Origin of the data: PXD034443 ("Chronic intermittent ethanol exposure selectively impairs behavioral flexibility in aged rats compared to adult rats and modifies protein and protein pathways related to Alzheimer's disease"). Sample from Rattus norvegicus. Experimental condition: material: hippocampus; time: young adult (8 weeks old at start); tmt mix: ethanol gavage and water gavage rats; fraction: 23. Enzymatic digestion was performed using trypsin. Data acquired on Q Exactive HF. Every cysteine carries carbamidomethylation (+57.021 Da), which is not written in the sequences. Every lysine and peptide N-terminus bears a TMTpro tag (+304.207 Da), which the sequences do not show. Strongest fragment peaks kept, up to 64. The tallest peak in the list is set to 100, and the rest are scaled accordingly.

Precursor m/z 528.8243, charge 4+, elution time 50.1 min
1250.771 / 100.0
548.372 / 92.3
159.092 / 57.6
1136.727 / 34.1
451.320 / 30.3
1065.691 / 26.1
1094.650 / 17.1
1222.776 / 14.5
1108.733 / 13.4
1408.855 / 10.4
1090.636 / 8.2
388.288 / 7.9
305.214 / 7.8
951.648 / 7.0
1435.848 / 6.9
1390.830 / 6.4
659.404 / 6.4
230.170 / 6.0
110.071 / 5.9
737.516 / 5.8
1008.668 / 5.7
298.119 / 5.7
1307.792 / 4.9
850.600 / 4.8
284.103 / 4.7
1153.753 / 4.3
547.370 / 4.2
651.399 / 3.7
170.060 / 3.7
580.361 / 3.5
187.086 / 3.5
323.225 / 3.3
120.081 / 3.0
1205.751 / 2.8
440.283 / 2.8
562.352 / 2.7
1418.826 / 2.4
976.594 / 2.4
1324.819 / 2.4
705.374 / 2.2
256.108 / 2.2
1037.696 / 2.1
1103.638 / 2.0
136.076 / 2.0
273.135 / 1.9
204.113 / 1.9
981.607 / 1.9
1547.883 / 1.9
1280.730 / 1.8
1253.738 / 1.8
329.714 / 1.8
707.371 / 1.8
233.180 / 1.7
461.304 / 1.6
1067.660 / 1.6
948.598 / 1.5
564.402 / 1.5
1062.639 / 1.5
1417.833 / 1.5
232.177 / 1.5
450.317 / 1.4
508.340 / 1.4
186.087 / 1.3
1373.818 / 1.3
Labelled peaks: 1250.771 = b7, 548.372 = y2, 159.092 = Imm-W, 1136.727 = b6, 451.320 = y1, 1065.691 = b5, 1222.776 = a7, 1108.733 = a6, 305.214 = whole tag, 951.648 = b3, 659.404 = y3-NH3, 737.516 = b1, 1008.668 = b4, 850.600 = b2, 1037.696 = a5, 1547.883 = b9-NH3, 186.087 = int. AN
Call: KLTGGANWQPK
Certainty: confident, 99%
Mods: only the fixed ones
Calculated monoisotopic mass: 2111.2673 Da
Intensity explained: 71%
Bonds covered: 9 of 10
Precursor neutral mass: 2111.268 Da